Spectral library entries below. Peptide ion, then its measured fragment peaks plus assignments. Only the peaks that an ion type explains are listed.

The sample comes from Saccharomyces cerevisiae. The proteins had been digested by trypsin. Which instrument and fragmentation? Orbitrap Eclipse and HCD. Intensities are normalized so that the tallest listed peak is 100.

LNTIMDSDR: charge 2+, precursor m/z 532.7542
623.244 | 100.0% "y5"
837.375 | 69.8% "y7"
736.328 | 41.0% "y6"
228.134 | 28.3% "b2"
951.427 | 26.6% "y8"
492.204 | 21.9% "y4"
377.177 | 21.6% "y3"
311.171 | 18.1% "b3-H2O"
329.182 | 17.6% "b3"
467.208 | 13.5% "y8-H2O++"
175.118 | 12.1% "y1"
211.107 | 10.8% "b2-NH3"
187.143 | 6.2% "internal TI-CO"
200.139 | 5.2% "a2"
215.138 | 4.9% "internal TI"
819.366 | 4.5% "y7-H2O"
197.128 | 4.5% "internal TI-H2O"
216.098 | 4.3% "internal NT"
523.753 | 4.3% "p-H2O++"
424.255 | 4.3% "b4-H2O"
410.186 | 2.6% "y7-H2O++"
606.222 | 2.1% "y5-NH3"
Assignment confidence: almost certain, 99%

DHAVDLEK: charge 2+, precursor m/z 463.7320
253.092 | 100.0% "b2"
674.369 | 82.6% "y6"
324.129 | 41.2% "b3"
538.224 | 38.8% "b5"
454.727 | 35.7% "p-H2O++"
406.217 | 33.2% "y7++"
389.237 | 30.4% "y3"
225.097 | 28.0% "a2"
651.305 | 25.3% "b6"
258.144 | 18.8% "y2-H2O"
286.138 | 17.6% "internal AVD"
603.331 | 17.5% "y5"
504.264 | 16.9% "y4"
423.195 | 16.9% "b4"
276.154 | 16.1% "y2"
633.297 | 14.9% "b6-H2O"
520.215 | 12.6% "b5-H2O"
235.081 | 10.0% "b2-H2O"
780.356 | 9.9% "b7"
306.115 | 9.6% "b3-H2O"
317.149 | 8.1% "b6-H2O++"
201.123 | 6.4% "internal DL-CO"
229.118 | 4.9% "internal DL"
Assignment confidence: almost certain, 99%

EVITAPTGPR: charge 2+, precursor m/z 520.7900
699.377 | 100.0% "y7"
527.293 | 96.7% "y5"
201.123 | 56.8% "a2"
812.458 | 54.4% "y8"
598.328 | 44.1% "y6"
229.118 | 39.2% "b2"
175.118 | 10.6% "y1"
264.151 | 9.6% "y5++"
Assignment confidence: almost certain, 99%